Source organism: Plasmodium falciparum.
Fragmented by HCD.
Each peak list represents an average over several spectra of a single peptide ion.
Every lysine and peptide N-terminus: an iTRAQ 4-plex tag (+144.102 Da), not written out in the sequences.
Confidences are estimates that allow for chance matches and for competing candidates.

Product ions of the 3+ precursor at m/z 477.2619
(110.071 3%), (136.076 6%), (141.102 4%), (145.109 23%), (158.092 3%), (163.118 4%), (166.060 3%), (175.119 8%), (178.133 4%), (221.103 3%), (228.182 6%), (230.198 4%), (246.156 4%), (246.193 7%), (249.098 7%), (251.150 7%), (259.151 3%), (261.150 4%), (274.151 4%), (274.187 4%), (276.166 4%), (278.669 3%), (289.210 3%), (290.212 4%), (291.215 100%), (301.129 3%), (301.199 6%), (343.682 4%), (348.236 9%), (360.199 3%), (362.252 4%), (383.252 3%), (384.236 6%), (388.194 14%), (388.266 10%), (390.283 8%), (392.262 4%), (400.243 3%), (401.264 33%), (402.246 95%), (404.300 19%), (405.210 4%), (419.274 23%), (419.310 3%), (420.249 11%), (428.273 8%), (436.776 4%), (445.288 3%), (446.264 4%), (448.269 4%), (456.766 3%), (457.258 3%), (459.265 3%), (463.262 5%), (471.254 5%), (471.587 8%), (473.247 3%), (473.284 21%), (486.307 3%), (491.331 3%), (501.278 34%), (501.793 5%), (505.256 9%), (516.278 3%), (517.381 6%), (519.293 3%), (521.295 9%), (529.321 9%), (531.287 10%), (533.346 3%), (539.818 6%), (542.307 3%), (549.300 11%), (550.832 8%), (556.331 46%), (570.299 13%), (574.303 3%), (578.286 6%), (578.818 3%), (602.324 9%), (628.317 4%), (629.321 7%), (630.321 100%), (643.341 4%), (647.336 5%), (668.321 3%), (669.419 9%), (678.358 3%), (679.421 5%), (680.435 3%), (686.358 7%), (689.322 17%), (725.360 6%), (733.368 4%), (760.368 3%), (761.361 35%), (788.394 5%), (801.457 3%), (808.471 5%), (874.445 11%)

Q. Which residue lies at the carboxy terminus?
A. Lysine, i.e. K.

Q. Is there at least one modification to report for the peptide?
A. No reportable modification.

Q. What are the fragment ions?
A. 291.22 y1 +K, 419.27 y2 +Q, 556.33 y3 +H, 278.67 y3^2+, 669.42 y4 +L, 578.82 y8^2+, 274.15 b1 +E, 388.19 b2 +N, 501.28 b3 +L, 630.32 b4 +E, 761.36 b5 +M, 874.45 b6 +L, 274.19 y1-NH3, 401.26 y2-H2O, 402.25 y2-NH3, 246.16 a1, 360.20 a2, 473.28 a3, 602.32 a4, 733.37 a5, 471.25 precursor-H2O^3+, 471.59 precursor-NH3^3+, 251.15 internal-LH, 110.07 imm. H, 145.11 cleaved tag

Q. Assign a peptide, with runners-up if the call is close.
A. ENLEMLHQK, probability 0.99

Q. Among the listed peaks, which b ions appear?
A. b1, b2, b3, b4, b5 and b6.

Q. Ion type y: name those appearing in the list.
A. y1, y2, y3, y4 and y8.

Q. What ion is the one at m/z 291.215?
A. mz=291.215; ion=y1; description=the last residue (K), charge 1+